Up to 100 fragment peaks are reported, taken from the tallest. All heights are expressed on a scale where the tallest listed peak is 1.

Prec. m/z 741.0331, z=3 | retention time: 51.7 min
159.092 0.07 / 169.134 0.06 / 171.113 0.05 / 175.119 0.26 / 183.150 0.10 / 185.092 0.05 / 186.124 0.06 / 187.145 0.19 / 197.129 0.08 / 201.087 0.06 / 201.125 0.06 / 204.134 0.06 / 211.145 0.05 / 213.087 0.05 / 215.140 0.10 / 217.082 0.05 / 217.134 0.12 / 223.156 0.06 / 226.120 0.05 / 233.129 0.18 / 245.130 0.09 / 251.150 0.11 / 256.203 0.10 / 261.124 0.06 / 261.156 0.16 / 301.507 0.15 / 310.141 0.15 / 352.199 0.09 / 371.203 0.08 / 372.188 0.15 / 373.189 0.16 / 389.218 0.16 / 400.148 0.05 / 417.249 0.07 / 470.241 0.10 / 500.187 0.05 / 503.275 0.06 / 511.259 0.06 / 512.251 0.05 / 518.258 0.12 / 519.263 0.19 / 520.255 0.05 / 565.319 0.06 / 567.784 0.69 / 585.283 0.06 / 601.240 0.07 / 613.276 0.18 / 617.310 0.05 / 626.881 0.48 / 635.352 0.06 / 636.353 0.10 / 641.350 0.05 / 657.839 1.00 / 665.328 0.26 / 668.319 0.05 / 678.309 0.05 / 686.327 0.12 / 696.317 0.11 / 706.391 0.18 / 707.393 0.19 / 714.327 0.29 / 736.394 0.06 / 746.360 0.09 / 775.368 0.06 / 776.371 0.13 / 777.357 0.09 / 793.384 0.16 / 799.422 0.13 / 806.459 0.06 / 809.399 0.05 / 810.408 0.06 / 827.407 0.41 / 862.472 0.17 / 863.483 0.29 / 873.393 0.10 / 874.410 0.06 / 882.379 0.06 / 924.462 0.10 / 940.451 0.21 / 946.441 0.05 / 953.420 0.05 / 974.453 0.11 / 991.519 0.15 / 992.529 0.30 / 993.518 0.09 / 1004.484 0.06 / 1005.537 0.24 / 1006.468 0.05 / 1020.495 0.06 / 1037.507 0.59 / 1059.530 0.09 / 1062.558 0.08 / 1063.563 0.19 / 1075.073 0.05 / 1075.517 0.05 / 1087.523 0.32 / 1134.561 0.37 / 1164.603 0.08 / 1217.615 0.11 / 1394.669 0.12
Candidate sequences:
- LTTC(+57.02)THLPYPPFQFEQGGK	confident, 98%
Monoisotopic mass: 2220.0674 Da
Backbone bonds with an ion: 13 of 18
Observed mass: 2220.077 Da
Order taken from the database: L1-T2, T3-H6, G18-K19
Fragment annotation: y2-H2O (186.124) | a2 (187.145) | b2-H2O (197.129) | y2 (204.134) | b2 (215.140) | y3 (261.156) | internal THL (352.199) | y4-H2O (371.203) | y4-NH3 (372.188) | internal PFQ (373.189) | y4 (389.218) | internal PPFQ (470.241) | y5 (518.258) | y9(2+) (519.263) | internal PFQF (520.255) | y10(2+) (567.784) | internal PPFQF (617.310) | y6 (665.328) | a6 (686.327) | b6-H2O (696.317) | b6 (714.327) | y7-H2O (775.368) | internal PFQFEQ (777.357) | y7 (793.384) | b7-H2O (809.399) | b7 (827.407) | b8 (924.462) | y8 (940.451) | y9 (1037.507) | a9 (1059.530) | b9 (1087.523) | y10 (1134.561) | y12 (1394.669)

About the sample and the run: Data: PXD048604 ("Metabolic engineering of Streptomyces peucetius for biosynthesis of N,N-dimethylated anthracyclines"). Source species: Streptomyces peucetius subsp. caesius. Proteins were digested with trypsin. The instrument in this experiment was Q Exactive HF; ions were fragmented by HCD.